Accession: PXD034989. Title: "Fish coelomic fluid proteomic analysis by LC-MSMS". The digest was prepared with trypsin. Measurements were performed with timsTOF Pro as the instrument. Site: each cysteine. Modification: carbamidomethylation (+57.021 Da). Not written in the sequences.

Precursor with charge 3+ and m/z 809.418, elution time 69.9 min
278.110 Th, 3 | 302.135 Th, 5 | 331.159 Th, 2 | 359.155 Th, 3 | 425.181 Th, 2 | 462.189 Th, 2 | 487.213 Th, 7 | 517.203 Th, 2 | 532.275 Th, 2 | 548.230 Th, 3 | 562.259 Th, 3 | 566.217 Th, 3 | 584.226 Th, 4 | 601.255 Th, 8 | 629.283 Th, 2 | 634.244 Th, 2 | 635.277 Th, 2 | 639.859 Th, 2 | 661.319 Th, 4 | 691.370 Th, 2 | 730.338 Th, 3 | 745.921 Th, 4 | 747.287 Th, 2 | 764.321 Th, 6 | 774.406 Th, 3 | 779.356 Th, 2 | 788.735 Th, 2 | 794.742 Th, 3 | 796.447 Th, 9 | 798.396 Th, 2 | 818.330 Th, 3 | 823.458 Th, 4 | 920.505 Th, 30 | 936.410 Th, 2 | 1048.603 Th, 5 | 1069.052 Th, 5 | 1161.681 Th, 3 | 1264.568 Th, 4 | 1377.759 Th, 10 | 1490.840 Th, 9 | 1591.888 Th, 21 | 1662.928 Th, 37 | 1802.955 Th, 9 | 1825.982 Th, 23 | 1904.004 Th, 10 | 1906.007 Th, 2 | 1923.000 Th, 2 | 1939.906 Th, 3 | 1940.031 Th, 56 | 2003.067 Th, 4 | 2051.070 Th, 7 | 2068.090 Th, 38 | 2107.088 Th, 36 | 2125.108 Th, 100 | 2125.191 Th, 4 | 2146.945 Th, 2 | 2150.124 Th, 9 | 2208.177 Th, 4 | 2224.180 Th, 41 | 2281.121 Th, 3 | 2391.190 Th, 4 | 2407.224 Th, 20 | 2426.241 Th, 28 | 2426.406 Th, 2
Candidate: SDVGQNYATITDLKPGTEYIIK
Probability: 0.99
Formula: C108H172N26O37; Backbone bonds with an ion: 13 of 21; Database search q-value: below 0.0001; Protein: Fibronectin (LOC113044581, A0A6P6JME4); Residues: 2059-2080; Observed mass: 2425.232 Da; Stretches of unproven order: S1-D2, T11-D12, G16-K22
Explained peaks: b3 (302.135); a4 (331.159); b4 (359.155); b5 (487.213); int. PGTEY (548.230); b6-NH3 (584.226); b6 (601.255); int. PGTEYI (661.319); y13++ (745.921); b7-NH3 (747.287); b7 (764.321); y14++ (796.447); b8-NH3 (818.330); y7 (823.458); y8 (920.505); b9 (936.410); y9 (1048.603); y10 (1161.681); y12 (1377.759); y13 (1490.840); y14 (1591.888); y15 (1662.928); y16 (1825.982); y17-NH3 (1923.000); y17 (1940.031); y18-NH3 (2051.070); y18 (2068.090); y19-H2O (2107.088); y19 (2125.108); y20 (2224.180); precursor (2426.241)
Further peaks fit a co-eluting peptide: YNFVTPLTSMVVTKPEDETKK, 3+, precursor 809.75. Ions: b3 (425.181); y16 (1802.955); y17 (1904.004); y18 (2003.067); y19 (2150.124); b20 (2281.121)